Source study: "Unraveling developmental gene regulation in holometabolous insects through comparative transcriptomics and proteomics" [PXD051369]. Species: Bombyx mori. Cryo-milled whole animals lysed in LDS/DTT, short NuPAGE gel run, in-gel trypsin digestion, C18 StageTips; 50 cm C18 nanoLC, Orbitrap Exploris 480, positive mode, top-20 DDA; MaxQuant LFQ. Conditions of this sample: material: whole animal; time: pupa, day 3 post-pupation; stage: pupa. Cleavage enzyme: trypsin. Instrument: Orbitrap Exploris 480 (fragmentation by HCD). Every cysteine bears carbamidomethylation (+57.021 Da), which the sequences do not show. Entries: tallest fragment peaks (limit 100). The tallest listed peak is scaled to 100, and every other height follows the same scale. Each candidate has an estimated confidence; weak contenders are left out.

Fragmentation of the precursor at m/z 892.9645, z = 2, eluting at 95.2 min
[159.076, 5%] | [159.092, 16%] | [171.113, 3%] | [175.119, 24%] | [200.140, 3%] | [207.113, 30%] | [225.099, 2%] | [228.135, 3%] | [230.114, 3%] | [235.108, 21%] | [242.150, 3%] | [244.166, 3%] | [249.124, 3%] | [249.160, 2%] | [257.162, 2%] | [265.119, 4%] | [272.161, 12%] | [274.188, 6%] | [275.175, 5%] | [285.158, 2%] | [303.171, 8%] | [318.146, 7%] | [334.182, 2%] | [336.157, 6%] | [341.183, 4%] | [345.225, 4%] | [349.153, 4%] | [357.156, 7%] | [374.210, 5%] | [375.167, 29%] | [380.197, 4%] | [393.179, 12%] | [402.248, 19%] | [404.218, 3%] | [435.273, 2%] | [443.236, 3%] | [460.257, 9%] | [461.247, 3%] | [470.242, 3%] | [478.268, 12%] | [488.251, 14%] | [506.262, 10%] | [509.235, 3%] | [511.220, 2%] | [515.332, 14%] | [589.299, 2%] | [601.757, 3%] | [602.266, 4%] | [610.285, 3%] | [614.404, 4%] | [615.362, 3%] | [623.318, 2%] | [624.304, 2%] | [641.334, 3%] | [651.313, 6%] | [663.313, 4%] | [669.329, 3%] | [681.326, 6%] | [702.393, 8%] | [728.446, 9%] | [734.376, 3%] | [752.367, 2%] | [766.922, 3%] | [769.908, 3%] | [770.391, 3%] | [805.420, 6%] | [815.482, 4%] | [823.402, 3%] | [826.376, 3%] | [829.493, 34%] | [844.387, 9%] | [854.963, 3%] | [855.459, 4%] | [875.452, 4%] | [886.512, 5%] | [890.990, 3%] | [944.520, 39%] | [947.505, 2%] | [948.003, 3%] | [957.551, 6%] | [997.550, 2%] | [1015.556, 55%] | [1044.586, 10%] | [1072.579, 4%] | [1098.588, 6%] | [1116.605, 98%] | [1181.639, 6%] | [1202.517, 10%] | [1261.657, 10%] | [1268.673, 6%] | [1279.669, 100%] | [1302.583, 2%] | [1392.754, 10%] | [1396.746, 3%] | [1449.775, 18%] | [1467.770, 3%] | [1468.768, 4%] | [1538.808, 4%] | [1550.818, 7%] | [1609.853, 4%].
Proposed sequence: SFTGLYTADTNVIGAVR (0.99)
Modified residues: none | Theoretical neutral mass: 1783.9105 Da | Share of listed intensity explained: 72% | Cleavages seen: 15 of 16 | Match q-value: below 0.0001 | Observed mass: 1783.914 Da | Order not shown by the fragments: S1-F2
Assigned peaks: 159.076 int. TG | 171.113 int. GL | 175.119 y1 | 207.113 a2 | 228.135 int. GAV | 235.108 b2 | 242.150 int. IGA | 249.124 int. FT | 257.162 y2-NH3 | 265.119 int. YT | 272.161 int. TGL | 274.188 y2 | 318.146 b3-H2O | 336.157 b3 | 345.225 y3 | 375.167 b4-H2O | 393.179 b4 | 402.248 y4 | 478.268 a5 | 488.251 b5-H2O | 506.262 b5 | 515.332 y5 | 614.404 y6 | 641.334 a6 | 651.313 b6-H2O | 669.329 b6 | 728.446 y7 | 752.367 b7-H2O | 823.402 b8-H2O | 829.493 y8 | 944.520 y9 | 997.550 y10-H2O | 1015.556 y10 | 1098.588 y11-H2O | 1116.605 y11 | 1261.657 y12-H2O | 1279.669 y12 | 1392.754 y13 | 1449.775 y14 | 1550.818 y15